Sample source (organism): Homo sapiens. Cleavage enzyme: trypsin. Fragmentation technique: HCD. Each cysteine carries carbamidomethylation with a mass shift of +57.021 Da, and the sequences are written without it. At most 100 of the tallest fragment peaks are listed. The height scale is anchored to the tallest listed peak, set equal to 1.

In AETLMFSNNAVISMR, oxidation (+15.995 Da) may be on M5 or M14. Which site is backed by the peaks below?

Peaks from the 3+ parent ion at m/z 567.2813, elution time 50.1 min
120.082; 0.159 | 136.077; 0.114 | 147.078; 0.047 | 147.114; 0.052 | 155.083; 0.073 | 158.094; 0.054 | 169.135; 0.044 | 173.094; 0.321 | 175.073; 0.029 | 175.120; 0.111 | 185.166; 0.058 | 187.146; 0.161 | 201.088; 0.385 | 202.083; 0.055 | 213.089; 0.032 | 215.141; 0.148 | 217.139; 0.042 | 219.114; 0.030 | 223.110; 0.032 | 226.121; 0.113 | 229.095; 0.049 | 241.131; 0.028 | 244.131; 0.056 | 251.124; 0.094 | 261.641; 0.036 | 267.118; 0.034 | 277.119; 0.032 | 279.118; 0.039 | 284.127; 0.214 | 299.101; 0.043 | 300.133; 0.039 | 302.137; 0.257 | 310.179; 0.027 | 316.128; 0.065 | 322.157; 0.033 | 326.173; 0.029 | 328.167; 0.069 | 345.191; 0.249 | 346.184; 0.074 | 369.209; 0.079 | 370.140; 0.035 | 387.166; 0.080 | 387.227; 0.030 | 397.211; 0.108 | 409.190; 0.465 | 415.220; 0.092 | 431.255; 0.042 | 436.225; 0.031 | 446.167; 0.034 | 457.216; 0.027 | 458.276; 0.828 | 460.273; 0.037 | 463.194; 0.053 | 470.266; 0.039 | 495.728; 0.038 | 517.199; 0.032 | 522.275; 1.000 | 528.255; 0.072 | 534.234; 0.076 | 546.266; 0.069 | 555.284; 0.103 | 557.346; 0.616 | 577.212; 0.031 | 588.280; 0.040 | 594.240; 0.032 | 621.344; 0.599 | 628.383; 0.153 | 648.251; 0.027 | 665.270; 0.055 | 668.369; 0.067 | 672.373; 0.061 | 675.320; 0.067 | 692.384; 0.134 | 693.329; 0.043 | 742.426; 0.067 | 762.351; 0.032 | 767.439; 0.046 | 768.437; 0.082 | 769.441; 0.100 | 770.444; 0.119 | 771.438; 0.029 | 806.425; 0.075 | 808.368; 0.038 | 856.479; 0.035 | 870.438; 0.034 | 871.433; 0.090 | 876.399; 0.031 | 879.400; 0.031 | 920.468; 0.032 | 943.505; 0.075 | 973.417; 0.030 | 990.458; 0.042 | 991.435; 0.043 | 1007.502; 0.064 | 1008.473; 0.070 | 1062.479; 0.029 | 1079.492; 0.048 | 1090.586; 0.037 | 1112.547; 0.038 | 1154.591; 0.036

The site that agrees with y3 at 409.190, y4 at 522.275 and y5 at 621.344 is M14 and not M5. The modification sits at M14, so the peptide is AETLMFSNNAVISM[Oxidation]R.

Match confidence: 0.99
Assignments:
y1 +R	175.120
y2 +M[Oxidation]	322.157
y3 +S	409.190
y4 +I	522.275
y4++	261.641
y5 +V	621.344
y6 +A	692.384
y7 +N	806.425
y8 +N	920.468
y9 +S	1007.502
b2 +AE	201.088
b3 +T	302.137
b4 +L	415.220
b5 +M	546.266
b6 +F	693.329
b10	1079.492
y1-NH3	158.094
y3-CH4SO	345.191
y4-CH4SO	458.276
y5-CH4SO	557.346
y6-CH4SO	628.383
y7-CH4SO	742.426
y9-CH4SO	943.505
b3-H2O	284.127
b4-H2O	397.211
b5-H2O	528.255
b6-H2O	675.320
b7-H2O	762.351
b8-H2O	876.399
b9-NH3	991.435
a2	173.094
a4	387.227
TL-CO internal	187.146
SN internal	202.083
TL internal	215.141
NN internal	229.095
MF-CO internal	251.124
MF internal	279.118
NNA internal	300.133
SNN internal	316.128
TLM internal	346.184
SNNA internal	387.166
FSNN internal	463.194
imm F	120.082